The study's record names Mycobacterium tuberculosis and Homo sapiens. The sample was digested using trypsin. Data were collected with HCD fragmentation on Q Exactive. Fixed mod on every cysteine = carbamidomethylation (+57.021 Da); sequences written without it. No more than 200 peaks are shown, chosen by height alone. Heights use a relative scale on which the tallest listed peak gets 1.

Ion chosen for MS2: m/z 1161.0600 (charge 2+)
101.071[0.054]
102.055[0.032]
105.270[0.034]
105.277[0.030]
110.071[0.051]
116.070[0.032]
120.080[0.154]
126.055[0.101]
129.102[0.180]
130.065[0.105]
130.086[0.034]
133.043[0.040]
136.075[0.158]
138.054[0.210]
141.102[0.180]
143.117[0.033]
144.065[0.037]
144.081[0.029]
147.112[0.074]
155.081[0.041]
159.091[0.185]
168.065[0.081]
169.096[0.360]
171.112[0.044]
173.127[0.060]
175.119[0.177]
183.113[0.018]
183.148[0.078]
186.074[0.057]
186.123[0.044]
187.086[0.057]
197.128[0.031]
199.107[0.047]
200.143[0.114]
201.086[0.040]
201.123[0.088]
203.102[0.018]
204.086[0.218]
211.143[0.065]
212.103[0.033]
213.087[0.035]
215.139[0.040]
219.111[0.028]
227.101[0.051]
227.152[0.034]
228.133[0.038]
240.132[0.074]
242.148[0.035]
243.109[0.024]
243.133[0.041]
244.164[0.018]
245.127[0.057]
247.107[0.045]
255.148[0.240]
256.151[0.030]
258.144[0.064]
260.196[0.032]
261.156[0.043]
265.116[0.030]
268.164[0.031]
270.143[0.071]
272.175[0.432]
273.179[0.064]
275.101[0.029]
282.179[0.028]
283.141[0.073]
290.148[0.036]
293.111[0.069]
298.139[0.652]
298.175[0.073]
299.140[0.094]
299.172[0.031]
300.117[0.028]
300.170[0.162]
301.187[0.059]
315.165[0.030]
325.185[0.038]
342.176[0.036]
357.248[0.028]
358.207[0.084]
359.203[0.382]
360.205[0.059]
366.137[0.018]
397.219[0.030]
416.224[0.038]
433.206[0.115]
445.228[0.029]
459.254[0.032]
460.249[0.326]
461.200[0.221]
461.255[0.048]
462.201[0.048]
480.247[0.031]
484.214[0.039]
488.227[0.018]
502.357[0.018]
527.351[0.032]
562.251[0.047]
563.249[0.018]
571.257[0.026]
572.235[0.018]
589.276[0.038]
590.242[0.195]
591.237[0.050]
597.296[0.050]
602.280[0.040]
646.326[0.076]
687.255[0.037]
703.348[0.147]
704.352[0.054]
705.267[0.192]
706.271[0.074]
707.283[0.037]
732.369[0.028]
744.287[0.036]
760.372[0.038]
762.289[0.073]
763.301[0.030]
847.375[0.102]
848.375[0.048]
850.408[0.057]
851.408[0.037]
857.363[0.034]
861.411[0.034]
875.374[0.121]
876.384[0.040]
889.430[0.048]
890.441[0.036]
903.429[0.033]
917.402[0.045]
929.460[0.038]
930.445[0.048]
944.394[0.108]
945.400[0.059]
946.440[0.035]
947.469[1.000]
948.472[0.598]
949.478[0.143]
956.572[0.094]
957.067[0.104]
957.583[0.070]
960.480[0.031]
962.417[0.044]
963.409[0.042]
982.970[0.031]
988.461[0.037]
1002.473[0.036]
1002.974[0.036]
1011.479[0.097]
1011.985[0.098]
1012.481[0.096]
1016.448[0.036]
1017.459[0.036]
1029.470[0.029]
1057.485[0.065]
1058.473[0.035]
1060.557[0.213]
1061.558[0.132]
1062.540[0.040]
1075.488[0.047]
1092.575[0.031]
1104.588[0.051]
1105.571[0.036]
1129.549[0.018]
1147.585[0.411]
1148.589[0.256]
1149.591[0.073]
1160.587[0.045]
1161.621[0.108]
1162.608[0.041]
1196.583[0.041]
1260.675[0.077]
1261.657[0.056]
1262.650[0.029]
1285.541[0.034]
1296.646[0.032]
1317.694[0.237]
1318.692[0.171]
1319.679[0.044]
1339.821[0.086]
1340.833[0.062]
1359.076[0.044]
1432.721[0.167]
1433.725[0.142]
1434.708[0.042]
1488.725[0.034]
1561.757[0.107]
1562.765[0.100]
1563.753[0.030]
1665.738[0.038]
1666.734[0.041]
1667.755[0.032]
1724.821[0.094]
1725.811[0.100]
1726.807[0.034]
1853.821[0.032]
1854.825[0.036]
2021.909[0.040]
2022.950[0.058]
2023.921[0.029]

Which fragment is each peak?
mz,ion
175.119,y1
359.203,y3
460.249,y4
646.326,y5
703.348,y6
850.408,y7
947.469,y8
1060.557,y9
1147.585,y10
1260.675,y11
1317.694,y12
1432.721,y13
1561.757,y14
1724.821,y15
1011.479,y18++
300.170,b2
397.219,b3
597.296,b5
760.372,b6
245.127,y2-NH3
342.176,y3-NH3
929.460,y8-H2O
930.445,y8-NH3
1002.473,y18-H2O++
272.175,a2
732.369,a6
141.102,internal-PA-CO
143.117,internal-GL-CO
169.096,internal-PA
171.112,internal-GL
173.127,internal-LS-CO
183.113,internal-LS-H2O
183.148,internal-LP-CO
199.107,internal-TP
201.086,internal-AE
201.123,internal-LS
211.143,internal-LP
240.132,internal-GLS-H2O
258.144,internal-GLS
265.116,internal-EY-CO
275.101,internal-EY-H2O
282.179,internal-LPA
293.111,internal-EY
298.139,internal-PAE
298.175,internal-SLP
461.200,internal-PAEY
488.227,internal-PFGW
589.276,internal-PFGWT
590.242,internal-PAEYE
705.267,internal-PAEYED
102.055,imm. E
120.080,imm. F
136.075,imm. Y
159.091,imm. W
273.179,a2 isotope
299.140,internal-PAE isotope
360.205,y3 isotope
461.255,y4 isotope
462.201,internal-PAEY isotope
704.352,y6 isotope
706.271,internal-PAEYED isotope
851.408,y7 isotope
948.472,y8 isotope
949.478,y8 2nd isotope
1002.974,y18-H2O++ isotope
1011.985,y18++ isotope
1012.481,y18++ 2nd isotope
1061.558,y9 isotope
1148.589,y10 isotope
1149.591,y10 2nd isotope
1318.692,y12 isotope
1433.725,y13 isotope
1562.765,y14 isotope
1725.811,y15 isotope
1726.807,y15 2nd isotope

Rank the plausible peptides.
WLPAEYEDGLSLPFGWTPSR [near certain]

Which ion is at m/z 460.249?
The ion y4 gives the peak at m/z 460.249; it corresponds to the last 4 residues (TPSR), charge 1+.

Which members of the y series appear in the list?
y1, y3, y4, y5, y6, y7, y8, y9, y10, y11, y12, y13, y14, y15 and y18.